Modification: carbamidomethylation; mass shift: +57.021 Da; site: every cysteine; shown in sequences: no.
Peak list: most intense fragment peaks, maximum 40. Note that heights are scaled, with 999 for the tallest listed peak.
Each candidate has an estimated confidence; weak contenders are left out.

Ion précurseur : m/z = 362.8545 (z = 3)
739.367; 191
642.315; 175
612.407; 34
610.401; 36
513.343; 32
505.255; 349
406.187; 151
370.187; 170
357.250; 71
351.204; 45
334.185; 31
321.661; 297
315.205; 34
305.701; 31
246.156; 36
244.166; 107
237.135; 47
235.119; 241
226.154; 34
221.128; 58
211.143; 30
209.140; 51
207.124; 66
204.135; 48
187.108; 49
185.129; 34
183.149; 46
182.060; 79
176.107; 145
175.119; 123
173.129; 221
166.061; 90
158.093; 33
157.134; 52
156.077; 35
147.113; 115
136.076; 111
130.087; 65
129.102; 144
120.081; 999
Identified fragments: 120.081 immonium F, 158.093 y_1-17, 175.119 y_1, 207.124 internal-PH-28, 209.140 internal-HV-28, 221.128 a_2, 235.119 internal-PH, 237.135 internal-HV, 246.156 y_2, 321.661 y_5^2+, 334.185 internal-VPH, 370.187 y_6^2+, 406.187 y_3, 505.255 y_4, 642.315 y_5, 739.367 y_6
Plausible peptides:
1. FTVPHVCAR	0.99
PTMs: only the fixed ones
Error: -2.2 ppm
Backbone bonds with an ion: 6 of 8
From protein: Protein transport protein Sec16A (Sec16a, E9QAT4)
Protein positions: 1460-1468
Species: Mus musculus
Measured neutral mass: 1085.542 Da

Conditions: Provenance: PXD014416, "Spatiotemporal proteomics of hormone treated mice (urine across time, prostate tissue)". The origin of the sample is Mus musculus. Urine: 3 kDa filter, urea in-solution trypsin digestion, C18 desalting. Prostate: SDS/deoxycholate homogenization, 30 kDa filter-aided trypsin digestion, SCX and C18 cleanup. NanoLC C18, Q Exactive HF, top-15 DDA HCD, label-free. Protein digestion was performed with trypsin. Fragmentation was done with HCD.